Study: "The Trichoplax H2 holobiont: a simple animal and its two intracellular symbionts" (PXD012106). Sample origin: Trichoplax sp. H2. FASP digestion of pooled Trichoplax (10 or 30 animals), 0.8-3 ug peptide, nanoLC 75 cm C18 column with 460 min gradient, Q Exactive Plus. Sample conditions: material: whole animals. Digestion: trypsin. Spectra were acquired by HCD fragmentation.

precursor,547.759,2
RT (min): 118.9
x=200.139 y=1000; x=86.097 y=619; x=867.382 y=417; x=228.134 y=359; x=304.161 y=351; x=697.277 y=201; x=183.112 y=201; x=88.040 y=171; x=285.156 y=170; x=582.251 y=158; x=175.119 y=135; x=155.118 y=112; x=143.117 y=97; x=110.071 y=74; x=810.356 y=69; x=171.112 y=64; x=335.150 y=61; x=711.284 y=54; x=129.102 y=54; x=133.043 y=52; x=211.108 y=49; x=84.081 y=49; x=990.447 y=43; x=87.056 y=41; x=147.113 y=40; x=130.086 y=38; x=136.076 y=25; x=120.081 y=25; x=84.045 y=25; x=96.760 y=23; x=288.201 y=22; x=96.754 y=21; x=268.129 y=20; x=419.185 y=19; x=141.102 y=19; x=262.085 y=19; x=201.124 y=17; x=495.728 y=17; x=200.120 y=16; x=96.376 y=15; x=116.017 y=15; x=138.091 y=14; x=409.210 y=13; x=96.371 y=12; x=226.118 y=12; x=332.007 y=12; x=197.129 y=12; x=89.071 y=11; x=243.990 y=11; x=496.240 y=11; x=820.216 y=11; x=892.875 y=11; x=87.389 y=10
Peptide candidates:
- NLGIDYDER (0.99)
Share of listed intensity explained: 78%
Cleavages seen: 7 of 8
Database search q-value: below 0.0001
Source protein: Prohibitin (TRIADDRAFT_64271, B3S840)
Protein positions: 109-117
Residues the ladder does not order: N1-L2
Peak annotations: 200.14 a2 | 86.10 imm. L/I | 867.38 y7 | 228.13 b2 | 304.16 y2 | 697.28 y5 | 88.04 imm. D | 285.16 b3 | 582.25 y4 | 175.12 y1 | 143.12 internal LG-CO | 810.36 y6 | 171.11 internal LG | 211.11 b2-NH3 | 87.06 a1 | 136.08 imm. Y | 84.05 imm. E-H2O | 268.13 b3-NH3 | 419.19 y3 | 496.24 b5-NH3